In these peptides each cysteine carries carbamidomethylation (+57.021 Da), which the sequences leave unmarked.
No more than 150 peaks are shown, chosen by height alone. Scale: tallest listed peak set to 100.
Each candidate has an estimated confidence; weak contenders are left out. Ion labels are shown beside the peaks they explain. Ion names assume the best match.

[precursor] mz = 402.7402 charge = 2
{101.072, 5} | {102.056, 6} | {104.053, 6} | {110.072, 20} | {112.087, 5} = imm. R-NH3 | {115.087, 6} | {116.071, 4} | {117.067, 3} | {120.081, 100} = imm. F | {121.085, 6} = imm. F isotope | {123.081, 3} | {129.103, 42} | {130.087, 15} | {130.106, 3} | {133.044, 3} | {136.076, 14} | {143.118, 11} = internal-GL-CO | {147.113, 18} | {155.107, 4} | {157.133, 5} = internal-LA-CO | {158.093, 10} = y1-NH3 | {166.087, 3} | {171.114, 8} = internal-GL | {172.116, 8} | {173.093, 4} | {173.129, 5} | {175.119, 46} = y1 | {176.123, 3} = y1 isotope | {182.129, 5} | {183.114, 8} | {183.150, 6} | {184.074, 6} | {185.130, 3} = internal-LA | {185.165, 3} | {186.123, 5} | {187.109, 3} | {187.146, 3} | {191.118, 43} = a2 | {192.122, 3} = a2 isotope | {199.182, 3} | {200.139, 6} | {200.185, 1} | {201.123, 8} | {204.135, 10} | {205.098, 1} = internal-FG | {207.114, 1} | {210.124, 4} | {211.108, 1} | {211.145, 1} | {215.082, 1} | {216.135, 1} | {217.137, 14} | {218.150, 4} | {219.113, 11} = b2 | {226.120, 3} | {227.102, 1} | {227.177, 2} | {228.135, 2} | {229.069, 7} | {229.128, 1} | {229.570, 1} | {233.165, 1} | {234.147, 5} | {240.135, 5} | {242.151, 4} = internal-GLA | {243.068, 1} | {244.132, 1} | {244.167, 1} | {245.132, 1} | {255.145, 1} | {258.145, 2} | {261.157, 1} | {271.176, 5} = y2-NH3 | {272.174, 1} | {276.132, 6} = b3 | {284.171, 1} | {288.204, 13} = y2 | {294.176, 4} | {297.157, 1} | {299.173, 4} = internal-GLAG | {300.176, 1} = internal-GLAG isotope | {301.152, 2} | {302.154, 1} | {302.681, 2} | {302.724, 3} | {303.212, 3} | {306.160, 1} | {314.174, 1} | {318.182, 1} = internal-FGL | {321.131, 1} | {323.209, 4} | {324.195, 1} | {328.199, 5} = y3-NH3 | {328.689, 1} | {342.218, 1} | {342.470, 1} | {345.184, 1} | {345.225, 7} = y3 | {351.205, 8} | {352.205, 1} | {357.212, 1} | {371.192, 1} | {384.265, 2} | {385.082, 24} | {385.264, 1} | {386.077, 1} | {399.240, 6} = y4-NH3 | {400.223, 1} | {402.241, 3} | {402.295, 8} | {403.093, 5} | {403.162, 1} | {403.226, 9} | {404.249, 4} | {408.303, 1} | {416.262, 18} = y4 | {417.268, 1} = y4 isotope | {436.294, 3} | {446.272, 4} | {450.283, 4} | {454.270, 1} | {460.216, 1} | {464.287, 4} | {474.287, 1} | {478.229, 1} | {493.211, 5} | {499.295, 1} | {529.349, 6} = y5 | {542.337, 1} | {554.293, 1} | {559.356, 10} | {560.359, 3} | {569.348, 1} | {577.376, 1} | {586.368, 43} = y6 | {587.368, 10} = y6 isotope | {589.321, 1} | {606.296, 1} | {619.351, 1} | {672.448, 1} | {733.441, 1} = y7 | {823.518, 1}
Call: AFGLAGIR
Chance of being right: 99%
Precursor error: +0.6 ppm | Intensity explained: 46% | Cleavages seen: 7 of 7 | Protein match: histidinol-phosphate transaminase (NCU06360, Q7S9U6) | Neutral mass: 803.466 Da | Residues the ladder does not order: none

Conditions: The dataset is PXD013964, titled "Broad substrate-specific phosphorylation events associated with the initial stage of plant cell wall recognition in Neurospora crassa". The origin of the sample is Neurospora crassa. Experimental condition: strain: FGSC 2489; genotype: wild type; medium: Vogel's salts, pre-grown on 2% sucrose; treatment: glucomannodextrins; dose: 2 mM; time: 2 minute; extract: IMAC phosphopeptide enrichment. Enzyme: trypsin. Spectra from Q Exactive.